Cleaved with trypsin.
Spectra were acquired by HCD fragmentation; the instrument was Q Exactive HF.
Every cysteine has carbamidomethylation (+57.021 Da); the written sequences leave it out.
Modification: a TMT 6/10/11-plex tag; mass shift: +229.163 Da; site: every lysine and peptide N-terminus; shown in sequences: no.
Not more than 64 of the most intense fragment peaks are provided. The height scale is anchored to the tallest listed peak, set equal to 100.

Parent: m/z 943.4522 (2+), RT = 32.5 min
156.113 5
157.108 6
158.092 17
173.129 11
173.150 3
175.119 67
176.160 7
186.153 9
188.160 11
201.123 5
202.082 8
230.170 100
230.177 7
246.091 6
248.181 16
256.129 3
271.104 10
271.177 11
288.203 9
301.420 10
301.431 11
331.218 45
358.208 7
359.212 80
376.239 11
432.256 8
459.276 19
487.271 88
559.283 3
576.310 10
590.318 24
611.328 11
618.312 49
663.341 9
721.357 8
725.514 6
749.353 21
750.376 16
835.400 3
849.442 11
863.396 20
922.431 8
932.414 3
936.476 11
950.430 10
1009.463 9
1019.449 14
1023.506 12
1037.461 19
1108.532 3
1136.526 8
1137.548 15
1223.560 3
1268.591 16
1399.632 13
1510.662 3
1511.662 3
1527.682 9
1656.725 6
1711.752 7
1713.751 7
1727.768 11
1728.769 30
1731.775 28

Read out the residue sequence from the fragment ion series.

The neutral mass calculated from the precursor m/z 943.4522 and charge 2+ is 1884.890 Da.

y series, read from the C-terminus, beginning at water plus a proton (19.018):
y1 175.119: +156.101 = R
y2 288.203: +113.084 = L/I
y4 432.256: +144.053 = perhaps G + S (order unknown)
y6 576.310: +144.054 = perhaps G + S (order unknown)
y7 663.341: +87.031 = S
y8 750.376: +87.035 = S
y9 849.442: +99.066 = V
y10 936.476: +87.034 = S
y11 1023.506: +87.030 = S
y12 1137.548: +114.042 = N
y13 1268.591: +131.043 = M
y14 1399.632: +131.041 = M
y15 1527.682: +128.050 = Q
Taking the last y ion from MH+ leaves 358.22 = E with the terminal +229.16

The b-ion series, read from the N-terminus, with a start of 1.007 (one proton):
b1 359.212: +358.205 = E with the terminal +229.16
b2 487.271: +128.059 = Q
b3 618.312: +131.041 = M
b4 749.353: +131.041 = M
b5 863.396: +114.043 = N
b6 950.430: +87.034 = S
b7 1037.461: +87.031 = S
b8 1136.526: +99.065 = V
b9 1223.560: +87.034 = S
b? 1511.662: +288.102 = perhaps C(+57.02) + Q (order unknown)
Gap between the last b ion and the whole peptide (MH+, less water): 356.22 = a stretch that the mass alone does not identify

From b 1511.662, y 432.256 and the neutral mass: 57.01 = G
From b 1511.662, y 288.203 and the neutral mass: 87.04 = S

Together the steps give EQMMNSSVSS<144.054>GSLR, with each open stretch written as its mass. L = Leu or Ile.

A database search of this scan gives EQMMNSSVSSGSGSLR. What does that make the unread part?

The gap of 144.054 is GS, calculated 144.053.
The peptide's calculated mass is 1884.887 Da.

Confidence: 0.99
Fragment matches: 157.108 y1-H2O, 158.092 y1-NH3, 173.129 internal SL-CO, 175.119 y1, 201.123 internal SL, 202.082 internal NS, 230.170 intact tag, 246.091 internal MN, 271.177 y2-NH3, 288.203 y2, 331.218 a1, 358.208 y3-NH3, 359.212 b1, 432.256 y4, 459.276 a2, 487.271 b2, 559.283 y6-NH3, 576.310 y6, 590.318 a3, 618.312 b3, 663.341 y7, 721.357 a4, 749.353 b4, 750.376 y8, 835.400 a5, 849.442 y9, 863.396 b5, 922.431 a6, 932.414 b6-H2O, 936.476 y10, 950.430 b6, 1009.463 a7, 1019.449 b7-H2O, 1023.506 y11, 1037.461 b7, 1108.532 a8, 1136.526 b8, 1137.548 y12, 1223.560 b9, 1268.591 y13, 1399.632 y14, 1510.662 y15-NH3, 1511.662 b13, 1527.682 y15